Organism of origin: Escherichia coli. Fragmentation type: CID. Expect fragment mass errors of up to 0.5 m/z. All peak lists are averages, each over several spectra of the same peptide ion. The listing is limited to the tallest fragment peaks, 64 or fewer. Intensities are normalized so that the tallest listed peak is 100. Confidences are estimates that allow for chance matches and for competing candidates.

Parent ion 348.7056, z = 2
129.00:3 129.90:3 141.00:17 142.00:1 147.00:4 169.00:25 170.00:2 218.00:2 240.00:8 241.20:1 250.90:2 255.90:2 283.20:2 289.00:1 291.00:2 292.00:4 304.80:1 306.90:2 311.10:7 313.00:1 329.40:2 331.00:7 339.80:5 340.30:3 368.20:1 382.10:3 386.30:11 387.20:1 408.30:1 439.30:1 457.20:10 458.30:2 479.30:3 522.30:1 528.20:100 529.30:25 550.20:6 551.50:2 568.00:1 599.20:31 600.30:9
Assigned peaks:
mz,ion
147.00,y1 +K
386.30,y4 +PAA
457.20,y5 +A
528.20,y6 +A
599.20,y7 +A
169.00,b2 +PA
240.00,b3 +A
311.10,b4 +A
479.30,b6 +PA
550.20,b7 +A
129.00,y1-H2O
141.00,a2
339.80,p-H2O++
387.20,y4 M+1
458.30,y5 M+1
529.30,y6 M+1
600.30,y7 M+1
Plausible peptides: {"PAAAPAAK": "confident"}
Modified residues: none; Intensity explained: 84%; Order not fixed by the main ion series: P5-A6